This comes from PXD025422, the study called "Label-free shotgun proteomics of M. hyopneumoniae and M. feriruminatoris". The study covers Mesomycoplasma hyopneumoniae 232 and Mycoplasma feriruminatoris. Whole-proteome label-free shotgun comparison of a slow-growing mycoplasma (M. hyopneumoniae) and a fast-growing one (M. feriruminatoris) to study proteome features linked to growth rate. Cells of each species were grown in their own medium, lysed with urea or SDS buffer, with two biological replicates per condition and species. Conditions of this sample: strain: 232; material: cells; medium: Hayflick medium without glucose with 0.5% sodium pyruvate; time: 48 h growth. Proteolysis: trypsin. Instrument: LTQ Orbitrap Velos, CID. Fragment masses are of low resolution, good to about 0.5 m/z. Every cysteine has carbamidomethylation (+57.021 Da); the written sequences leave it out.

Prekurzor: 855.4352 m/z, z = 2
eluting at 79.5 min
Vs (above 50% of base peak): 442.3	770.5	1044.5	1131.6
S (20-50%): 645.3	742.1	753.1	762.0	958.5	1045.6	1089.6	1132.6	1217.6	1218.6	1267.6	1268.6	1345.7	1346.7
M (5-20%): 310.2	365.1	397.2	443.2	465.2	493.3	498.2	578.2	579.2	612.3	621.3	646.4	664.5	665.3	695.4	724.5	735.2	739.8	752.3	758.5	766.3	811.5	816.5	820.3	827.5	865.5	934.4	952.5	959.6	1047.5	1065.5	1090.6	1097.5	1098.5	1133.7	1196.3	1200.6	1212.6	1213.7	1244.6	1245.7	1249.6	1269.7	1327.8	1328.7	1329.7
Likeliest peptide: AVGHQQMLSLFTSYK
Est. probability: 0.99
Next best: none in contention
Error: -2.8 ppm
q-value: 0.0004
Peptide ends: one end was not made by the enzyme
Residues the ladder does not order: A1-V2, Y14-K15
Assigned peaks:
ion	m/z
y2	310.2
b4	365.1
y3	397.2
b5	493.3
y4	498.2
b6	621.3
y5	645.3
y5 iso1	646.4
y12(2+)	742.1
b7	752.3
y6	758.5
y13(2+)	770.5
b8	865.5
b9	952.5
y8	958.5
y8 iso1	959.6
b10-H2O	1047.5
b10	1065.5
y9	1089.6
y9 iso1	1090.6
y10-NH3	1200.6
b11	1212.6
b11 iso1	1213.7
y10	1217.6
y10 iso1	1218.6
y11-NH3	1328.7
y11-NH3 iso1	1329.7
y11	1345.7
y11 iso1	1346.7